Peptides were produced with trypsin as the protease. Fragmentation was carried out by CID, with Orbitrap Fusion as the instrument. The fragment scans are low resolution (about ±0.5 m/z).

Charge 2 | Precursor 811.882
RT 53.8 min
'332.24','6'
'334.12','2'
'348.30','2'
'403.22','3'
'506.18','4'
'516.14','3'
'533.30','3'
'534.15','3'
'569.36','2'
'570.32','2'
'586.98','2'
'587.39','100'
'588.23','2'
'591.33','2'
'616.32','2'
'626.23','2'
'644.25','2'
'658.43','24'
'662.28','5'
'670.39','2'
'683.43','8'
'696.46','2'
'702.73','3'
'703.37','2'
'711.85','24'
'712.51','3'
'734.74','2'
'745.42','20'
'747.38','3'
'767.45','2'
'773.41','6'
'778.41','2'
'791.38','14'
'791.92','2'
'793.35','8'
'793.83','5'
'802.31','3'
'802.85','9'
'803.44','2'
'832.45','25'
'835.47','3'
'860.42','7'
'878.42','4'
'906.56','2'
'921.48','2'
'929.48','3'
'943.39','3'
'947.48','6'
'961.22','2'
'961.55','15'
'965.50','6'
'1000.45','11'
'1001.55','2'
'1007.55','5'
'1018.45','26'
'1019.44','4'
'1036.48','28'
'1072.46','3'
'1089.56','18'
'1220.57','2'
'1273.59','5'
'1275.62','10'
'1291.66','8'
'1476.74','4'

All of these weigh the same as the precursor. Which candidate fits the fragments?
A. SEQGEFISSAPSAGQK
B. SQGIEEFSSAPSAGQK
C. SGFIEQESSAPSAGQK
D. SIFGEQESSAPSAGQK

It's D: SIFGEQESSAPSAGQK. Matched ions (b and y): 14 for A, 14 for B, 17 for C and 20 for D.

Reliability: 99%
Peaks accounted for:
332.24,y3
348.30,b3
403.22,y4
534.15,b5
569.36,y6-H2O
587.39,y6
588.23,y6 isotope
658.43,y7
662.28,b6
711.85,y14^2
745.42,y8
773.41,b7-H2O
791.38,b7
802.85,parent-H2O^2
832.45,y9
860.42,b8-H2O
878.42,b8
943.39,y10-H2O
947.48,b9-H2O
961.55,y10
965.50,b9
1018.45,b10-H2O
1036.48,b10
1072.46,y11-NH3
1089.56,y11
1220.57,b12
1273.59,b13-H2O
1275.62,y13
1291.66,b13
1476.74,b15